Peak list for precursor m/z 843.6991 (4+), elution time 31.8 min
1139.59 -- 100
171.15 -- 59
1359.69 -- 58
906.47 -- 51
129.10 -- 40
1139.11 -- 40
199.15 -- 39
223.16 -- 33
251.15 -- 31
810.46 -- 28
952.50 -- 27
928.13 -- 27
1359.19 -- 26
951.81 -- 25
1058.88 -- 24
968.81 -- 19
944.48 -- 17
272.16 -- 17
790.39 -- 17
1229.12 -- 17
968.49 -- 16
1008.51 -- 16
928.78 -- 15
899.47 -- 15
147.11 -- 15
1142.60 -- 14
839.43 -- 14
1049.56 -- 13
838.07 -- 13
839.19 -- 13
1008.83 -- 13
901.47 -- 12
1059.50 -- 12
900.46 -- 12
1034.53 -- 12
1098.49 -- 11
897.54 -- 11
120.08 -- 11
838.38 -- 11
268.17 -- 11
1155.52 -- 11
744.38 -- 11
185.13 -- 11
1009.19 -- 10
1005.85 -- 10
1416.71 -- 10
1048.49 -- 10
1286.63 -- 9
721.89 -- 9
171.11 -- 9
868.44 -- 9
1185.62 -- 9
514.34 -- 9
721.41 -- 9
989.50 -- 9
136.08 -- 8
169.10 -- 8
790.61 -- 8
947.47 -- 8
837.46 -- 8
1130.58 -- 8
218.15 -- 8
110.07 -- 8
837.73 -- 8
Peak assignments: 120.08 is imm(F), 129.10 is y1-H2O, 136.08 is imm(Y), 147.11 is y1, 171.15 is a2, 199.15 is b2, 268.17 is b3-H2O, 272.16 is int SAL, 810.46 is y14++, 839.19 is parent-H2O++++, 839.43 is parent-NH3++++, 906.47 is y24+++, 928.13 is b27+++, 944.48 is y25+++, 1005.85 is y27+++, 1142.60 is b12-H2O, 1185.62 is y21++, 1229.12 is y22++, 1359.19 is y24++, 1359.69 is y24++ isotope
Candidate: VVSALANPYSSADFSKDPVGTGPFKFVEWKK
ID confidence: highly likely, 90%
Modified residues: none | Chemical formula: C158H235N37O45 | Error: +12.9 ppm | Backbone bonds with an ion: 9 of 30 | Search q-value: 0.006 | Protein match: Periplasmic oligopeptide-binding protein (DEACI_1014, A0A8S0WWL1) | Position in protein: 212-242 | Residues the ladder does not order: S3-A4, L5-A6, P8-Y9, S11-D17, P18-V27, E28-K30

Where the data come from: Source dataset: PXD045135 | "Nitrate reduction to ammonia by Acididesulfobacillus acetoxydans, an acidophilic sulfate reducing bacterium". Sampled organism(s): Acididesulfobacillus acetoxydans. Conditions of this sample: strain: DSM 29876; material: cells; medium: anoxic basal medium with glycerol and yeast extract; time: mid-exponential phase; treatment: nitrate as electron acceptor (20 mM nitrate). The sample was digested using trypsin. MS instrument: Orbitrap Exploris 480 | fragmentation: HCD.